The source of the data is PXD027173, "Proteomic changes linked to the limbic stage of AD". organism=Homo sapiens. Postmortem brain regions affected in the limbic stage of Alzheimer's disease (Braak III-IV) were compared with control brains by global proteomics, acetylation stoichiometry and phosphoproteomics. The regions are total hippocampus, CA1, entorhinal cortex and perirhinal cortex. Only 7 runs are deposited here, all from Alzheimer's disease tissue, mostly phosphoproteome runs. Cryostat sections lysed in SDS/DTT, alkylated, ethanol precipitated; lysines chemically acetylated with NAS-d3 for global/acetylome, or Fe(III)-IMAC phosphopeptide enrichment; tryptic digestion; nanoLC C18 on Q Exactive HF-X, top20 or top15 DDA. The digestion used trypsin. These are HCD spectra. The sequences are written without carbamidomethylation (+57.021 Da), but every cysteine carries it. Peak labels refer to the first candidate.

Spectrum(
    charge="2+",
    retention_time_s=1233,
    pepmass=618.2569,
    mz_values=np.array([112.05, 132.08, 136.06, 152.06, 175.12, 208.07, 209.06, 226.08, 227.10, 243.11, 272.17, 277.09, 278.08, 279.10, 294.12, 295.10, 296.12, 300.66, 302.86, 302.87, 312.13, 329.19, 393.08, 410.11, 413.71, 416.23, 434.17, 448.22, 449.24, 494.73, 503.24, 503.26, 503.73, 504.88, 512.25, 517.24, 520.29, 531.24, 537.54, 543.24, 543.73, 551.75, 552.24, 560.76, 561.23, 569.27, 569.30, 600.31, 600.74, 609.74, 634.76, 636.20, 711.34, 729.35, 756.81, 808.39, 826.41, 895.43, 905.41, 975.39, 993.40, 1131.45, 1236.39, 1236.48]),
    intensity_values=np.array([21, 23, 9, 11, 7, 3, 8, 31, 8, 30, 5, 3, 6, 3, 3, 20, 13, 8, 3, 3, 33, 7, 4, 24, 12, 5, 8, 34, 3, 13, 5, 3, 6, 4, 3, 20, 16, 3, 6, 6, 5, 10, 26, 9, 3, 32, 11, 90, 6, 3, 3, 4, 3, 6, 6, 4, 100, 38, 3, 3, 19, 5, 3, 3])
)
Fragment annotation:
y1	175.12
y2	272.17
y3	329.19
y4	416.23
y5	503.26
y6	600.31
y6++	300.66
y7	729.35
y8	826.41
y8++	413.71
y9	993.40
y10++	561.23
b2	243.11
b3	410.11
b5	636.20
y7-H2O	711.34
y8-H2O	808.39
y9-H3PO4	895.43
y9-H2O	975.39
y9-H3PO4++	448.22
y10-H3PO4++	512.25
b2-NH3	226.08
b3-H3PO4	312.13
b3-NH3	393.08
precursor-H3PO4++	569.27
precursor-NH3++	609.74
int(PE)	227.10
Sequence: NQS[Phospho]PEPSSGPR
Confidence in the match: 99%
Next best: none in contention
Modified residues: phosphorylation on S3; Formula: C46H75N16O22P; Bond coverage: 10 of 10; Neutral mass: 1234.499 Da